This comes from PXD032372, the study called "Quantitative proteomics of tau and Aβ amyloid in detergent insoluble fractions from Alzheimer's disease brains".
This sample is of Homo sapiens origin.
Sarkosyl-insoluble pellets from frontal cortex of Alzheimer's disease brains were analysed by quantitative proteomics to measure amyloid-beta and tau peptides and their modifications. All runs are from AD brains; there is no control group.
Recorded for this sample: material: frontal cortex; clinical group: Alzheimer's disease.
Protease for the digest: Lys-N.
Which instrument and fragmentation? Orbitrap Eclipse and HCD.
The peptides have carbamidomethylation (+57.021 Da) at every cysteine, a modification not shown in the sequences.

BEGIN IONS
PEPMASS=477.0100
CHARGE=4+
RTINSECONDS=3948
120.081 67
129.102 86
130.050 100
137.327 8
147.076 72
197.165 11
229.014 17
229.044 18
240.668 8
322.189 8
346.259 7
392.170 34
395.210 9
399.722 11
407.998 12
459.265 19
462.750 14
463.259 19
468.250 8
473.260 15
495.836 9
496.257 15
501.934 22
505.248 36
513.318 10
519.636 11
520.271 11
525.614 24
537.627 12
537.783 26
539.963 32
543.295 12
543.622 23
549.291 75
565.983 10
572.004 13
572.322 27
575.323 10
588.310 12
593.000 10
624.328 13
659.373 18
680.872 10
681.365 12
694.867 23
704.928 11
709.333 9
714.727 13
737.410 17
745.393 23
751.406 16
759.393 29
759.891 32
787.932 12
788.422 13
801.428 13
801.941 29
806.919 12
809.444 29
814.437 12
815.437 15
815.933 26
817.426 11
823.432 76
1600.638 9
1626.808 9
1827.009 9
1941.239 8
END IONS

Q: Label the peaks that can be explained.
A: {"imm F": 120.08, "y1-NH3": 130.05, "y1": 147.08, "b7++": 399.72, "b8++": 473.26, "b13+++": 501.93, "b14+++": 525.61, "b9++": 537.78, "b15+++": 549.29, "b10++": 588.31, "y6": 659.37, "b6-H2O": 681.37, "y8-NH3": 814.44, "y15-H2O++": 815.44, "y15-NH3++": 815.93, "b15++": 823.43}

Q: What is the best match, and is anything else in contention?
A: {"KEGVREVFETATRAALQ": "near certain, 99%"}

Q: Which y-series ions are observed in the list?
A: y1 and y6.

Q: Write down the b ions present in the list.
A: b7, b8, b9, b10, b13, b14 and b15.